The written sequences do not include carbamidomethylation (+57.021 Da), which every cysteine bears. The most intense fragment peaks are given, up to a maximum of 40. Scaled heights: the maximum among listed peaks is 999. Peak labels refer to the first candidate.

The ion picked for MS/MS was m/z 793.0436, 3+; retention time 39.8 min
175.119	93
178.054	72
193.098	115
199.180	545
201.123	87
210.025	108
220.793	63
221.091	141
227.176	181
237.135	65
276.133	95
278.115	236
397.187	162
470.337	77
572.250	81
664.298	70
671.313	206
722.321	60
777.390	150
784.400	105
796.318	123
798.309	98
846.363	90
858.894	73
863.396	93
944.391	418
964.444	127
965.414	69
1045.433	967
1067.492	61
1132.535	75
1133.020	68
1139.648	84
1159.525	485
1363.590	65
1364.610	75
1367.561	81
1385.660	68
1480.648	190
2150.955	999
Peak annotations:
y5 664.30
y7 863.40
y8 964.44
y11 1367.56
y12 1480.65
y14(2+) 858.89
y18 2150.96
b2 227.18
y7-NH3 846.36
a2 199.18
Peptide call: LLGYDVHVLCDQTAQEMQEK, probability 0.90
Mods: only the fixed ones | Error: -0.0 ppm | Explained intensity: 35% | Cleavages seen: 7 of 19 | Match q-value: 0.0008

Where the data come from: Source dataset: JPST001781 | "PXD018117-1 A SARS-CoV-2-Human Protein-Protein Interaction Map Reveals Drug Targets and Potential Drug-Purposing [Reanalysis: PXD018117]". Proteins were cut into peptides with trypsin. For these measurements the instrument was Q Exactive Plus.